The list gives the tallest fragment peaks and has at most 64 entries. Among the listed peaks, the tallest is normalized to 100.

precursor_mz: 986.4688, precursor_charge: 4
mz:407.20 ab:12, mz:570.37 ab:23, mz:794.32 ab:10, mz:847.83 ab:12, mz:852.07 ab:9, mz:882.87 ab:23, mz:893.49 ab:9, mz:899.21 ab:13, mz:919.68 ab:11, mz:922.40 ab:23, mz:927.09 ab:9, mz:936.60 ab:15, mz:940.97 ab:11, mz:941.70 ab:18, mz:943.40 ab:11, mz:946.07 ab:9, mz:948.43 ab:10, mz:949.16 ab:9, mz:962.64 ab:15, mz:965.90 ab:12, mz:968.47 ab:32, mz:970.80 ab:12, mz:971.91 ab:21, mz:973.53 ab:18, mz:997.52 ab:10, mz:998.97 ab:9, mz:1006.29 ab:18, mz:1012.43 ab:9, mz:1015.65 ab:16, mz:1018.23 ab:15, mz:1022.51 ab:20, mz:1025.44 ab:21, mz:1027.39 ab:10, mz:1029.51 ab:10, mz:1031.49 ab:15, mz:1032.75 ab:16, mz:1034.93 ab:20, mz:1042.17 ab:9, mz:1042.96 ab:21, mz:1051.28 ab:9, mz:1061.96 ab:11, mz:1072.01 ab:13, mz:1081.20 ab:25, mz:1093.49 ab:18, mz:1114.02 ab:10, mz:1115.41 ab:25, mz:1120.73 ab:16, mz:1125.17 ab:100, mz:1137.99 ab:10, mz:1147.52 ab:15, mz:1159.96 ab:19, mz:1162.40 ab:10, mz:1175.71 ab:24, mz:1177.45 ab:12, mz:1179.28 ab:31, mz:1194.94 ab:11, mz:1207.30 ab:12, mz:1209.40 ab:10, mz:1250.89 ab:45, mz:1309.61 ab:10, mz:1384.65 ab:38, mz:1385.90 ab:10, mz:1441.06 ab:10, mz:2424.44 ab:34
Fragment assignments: y3 +TMR (407.20), y4 +Y (570.37), y8 (1012.43), y9 +Y (1175.71), y13 2+ (852.07), y17 2+ (1031.49), y18 2+ +V (1081.20), y19 2+ +L (1137.99), b9 (893.49), b11 +IN (1120.73), b18 2+ (941.70), b26 2+ (1384.65)
Assignment: GGLGNMESFINIFSDSLVSSGQIREEYIDDVYTMR (strong)
Modifications: none
Mass error: +0.2 ppm
Intensity explained: 19%
Bond coverage: 10 of 34
Protein: Major ampullate spidroin 3B variant 1 (MaSp3B1, A0A8X6QY90)
Taxon: Nephila pilipes
Observed mass: 3941.846 Da

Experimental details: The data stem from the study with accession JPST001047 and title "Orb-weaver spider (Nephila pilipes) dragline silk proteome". The sample analysed here came from Nephila pilipes. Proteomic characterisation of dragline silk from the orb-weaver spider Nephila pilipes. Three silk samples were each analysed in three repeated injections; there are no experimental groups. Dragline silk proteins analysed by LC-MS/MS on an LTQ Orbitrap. Cleaved with trypsin. Measured on LTQ Orbitrap. Fragment m/z values are accurate only to about 0.5.